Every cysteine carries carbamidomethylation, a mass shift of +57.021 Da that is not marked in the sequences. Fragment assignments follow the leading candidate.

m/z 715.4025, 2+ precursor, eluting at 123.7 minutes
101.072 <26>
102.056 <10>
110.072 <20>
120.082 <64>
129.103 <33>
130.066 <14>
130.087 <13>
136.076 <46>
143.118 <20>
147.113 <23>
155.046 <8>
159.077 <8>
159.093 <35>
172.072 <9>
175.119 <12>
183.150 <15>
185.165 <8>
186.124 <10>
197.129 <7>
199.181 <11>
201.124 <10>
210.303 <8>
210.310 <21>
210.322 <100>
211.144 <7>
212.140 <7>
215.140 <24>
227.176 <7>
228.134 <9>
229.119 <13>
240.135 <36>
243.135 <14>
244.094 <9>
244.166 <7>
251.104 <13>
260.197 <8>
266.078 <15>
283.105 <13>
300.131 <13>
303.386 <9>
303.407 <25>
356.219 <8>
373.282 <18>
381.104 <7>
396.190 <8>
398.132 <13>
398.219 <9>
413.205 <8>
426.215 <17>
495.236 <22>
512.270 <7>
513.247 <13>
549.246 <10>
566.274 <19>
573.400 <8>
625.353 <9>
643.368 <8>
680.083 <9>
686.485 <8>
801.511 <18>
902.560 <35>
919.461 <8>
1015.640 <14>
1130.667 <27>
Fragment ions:
- 147.113: y1 +K
- 260.197: y2 +I
- 373.282: y3 +L
- 573.400: y5 +TV
- 686.485: y6 +L
- 801.511: y7 +D
- 902.560: y8 +T
- 1015.640: y9 +L
- 1130.667: y10 +D
- 172.072: b2 +NG
- 300.131: b3 +Q
- 129.103: y1-18
- 130.087: y1-17
- 155.046: b2-17
- 283.105: b3-17
- 398.132: b4-17
- 101.072: immonium Q
Suggested sequence: NGQDLTDLTVLIK (confident)
Theoretical neutral mass: 1428.7824 Da
Explained intensity: 27%
Protein: Aconitate hydratase, mitochondrial (mAcon1, Q9VIE8)
Position in protein: 583-595
Species: Drosophila melanogaster

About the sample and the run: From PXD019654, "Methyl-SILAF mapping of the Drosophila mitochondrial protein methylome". The biological source of the sample is Drosophila melanogaster. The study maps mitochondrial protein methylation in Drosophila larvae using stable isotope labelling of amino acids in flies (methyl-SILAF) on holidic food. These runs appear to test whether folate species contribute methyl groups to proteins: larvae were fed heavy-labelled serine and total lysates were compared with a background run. Digestion protease: trypsin. The data were collected using HCD fragmentation.